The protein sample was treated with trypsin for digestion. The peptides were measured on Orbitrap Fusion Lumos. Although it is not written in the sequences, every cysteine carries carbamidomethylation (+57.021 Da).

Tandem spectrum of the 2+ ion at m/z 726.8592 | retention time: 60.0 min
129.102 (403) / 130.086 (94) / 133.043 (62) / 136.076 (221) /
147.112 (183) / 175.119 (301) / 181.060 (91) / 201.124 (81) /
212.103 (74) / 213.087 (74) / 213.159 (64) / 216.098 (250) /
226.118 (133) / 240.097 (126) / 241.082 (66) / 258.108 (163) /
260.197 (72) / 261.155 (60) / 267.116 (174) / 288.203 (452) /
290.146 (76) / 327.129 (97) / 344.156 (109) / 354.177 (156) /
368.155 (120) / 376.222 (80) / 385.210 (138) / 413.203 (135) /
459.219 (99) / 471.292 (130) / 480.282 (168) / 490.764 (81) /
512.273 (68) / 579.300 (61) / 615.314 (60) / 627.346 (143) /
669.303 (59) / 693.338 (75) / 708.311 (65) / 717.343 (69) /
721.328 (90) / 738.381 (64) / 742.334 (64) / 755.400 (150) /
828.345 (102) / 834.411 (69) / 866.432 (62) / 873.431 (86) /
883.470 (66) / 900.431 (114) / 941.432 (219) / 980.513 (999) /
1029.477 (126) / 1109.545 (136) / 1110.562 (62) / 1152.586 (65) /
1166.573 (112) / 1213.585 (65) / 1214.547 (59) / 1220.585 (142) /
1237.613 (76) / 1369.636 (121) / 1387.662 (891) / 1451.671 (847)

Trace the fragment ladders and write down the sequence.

Precursor neutral mass is 1451.704 Da (m/z 726.8592, charge state 2+).

The y ions, taken from the C-terminus, build up from water plus a proton (19.018):
y1 147.112: +128.094 = K
y2 260.197: +113.085 = L/I
y4 480.282: +220.085 = a mass that would fit G + Y
y5 627.346: +147.064 = F
y6 755.400: +128.054 = Q
y7 883.470: +128.070 = Q
y8 980.513: +97.043 = P
y9 1109.545: +129.032 = E
y10 1237.613: +128.068 = Q
Subtracting the last y ion from MH+: 215.10 = a mass that would fit N + T, or Q + S

b ions, from the N-terminus, starting at a proton (1.007):
b2 216.098: +215.091 = a mass that would fit N + T, or Q + S
b3 344.156: +128.058 = Q

Combined: <215.091>QEPQQF<220.085>LK. These steps give only the mass of each gap. L is written for L/I.

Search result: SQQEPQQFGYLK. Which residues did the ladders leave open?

215.091 = SQ (calculated 215.091)
220.085 = GY (calculated 220.085)
Total: 1451.704 Da calculated, 1451.704 Da from the precursor.

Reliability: 99%
Assignments: 129.102 [y1-18], 130.086 [y1-17], 136.076 [Y immonium], 147.112 [y1], 216.098 [b2], 260.197 [y2], 327.129 [b3-17], 344.156 [b3], 354.177 [PQQ internal], 480.282 [y4], 490.764 [y8^2+], 627.346 [y5], 721.328 [PQQFGY internal], 738.381 [y6-17], 755.400 [y6], 866.432 [y7-17], 883.470 [y7], 980.513 [y8], 1109.545 [y9], 1220.585 [y10-17], 1237.613 [y10]